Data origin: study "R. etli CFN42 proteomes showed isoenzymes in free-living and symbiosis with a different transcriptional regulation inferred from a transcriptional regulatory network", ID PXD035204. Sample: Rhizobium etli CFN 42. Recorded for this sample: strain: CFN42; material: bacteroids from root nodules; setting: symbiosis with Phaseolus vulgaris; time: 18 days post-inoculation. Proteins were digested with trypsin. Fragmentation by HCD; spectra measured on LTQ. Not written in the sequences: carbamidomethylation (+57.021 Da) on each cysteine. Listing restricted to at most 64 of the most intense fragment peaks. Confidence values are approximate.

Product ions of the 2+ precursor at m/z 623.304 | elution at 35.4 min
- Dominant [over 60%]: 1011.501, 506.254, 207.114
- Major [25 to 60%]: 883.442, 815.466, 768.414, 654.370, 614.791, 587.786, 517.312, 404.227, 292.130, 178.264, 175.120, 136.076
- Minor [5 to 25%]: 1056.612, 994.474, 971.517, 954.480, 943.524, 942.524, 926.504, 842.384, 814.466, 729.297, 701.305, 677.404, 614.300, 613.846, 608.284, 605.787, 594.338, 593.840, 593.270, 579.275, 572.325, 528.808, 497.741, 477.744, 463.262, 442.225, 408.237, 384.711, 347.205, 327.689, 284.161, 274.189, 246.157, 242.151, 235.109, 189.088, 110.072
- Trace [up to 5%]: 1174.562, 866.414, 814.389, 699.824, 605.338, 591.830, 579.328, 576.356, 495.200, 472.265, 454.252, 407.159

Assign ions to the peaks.
175.120 y1; 246.157 y2; 347.205 y3; 404.227 y4; 517.312 y5; 654.370 y6; 327.689 y6++; 768.414 y7; 384.711 y7++; 883.442 y8; 442.225 y8++; 954.480 y9; 477.744 y9++; 1011.501 y10; 506.254 y10++; 1174.562 y11; 587.786 y11++; 235.109 b2; 292.130 b3; 729.297 b7; 842.384 b8; 866.414 y8-NH3; 994.474 y10-NH3; 497.741 y10-NH3++; 579.275 y11-NH3++; 207.114 a2; 701.305 a7; 814.389 a8; 614.300 parent-H2O++; 614.791 parent-NH3++; 407.159 int YGAD; 110.072 immonium H; 136.076 immonium Y

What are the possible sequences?
AYGADNHLGTAR
Confidence: firm
Next best: none

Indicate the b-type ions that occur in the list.
b2, b3, b7 and b8.

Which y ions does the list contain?
y1, y2, y3, y4, y5, y6, y7, y8, y9, y10 and y11.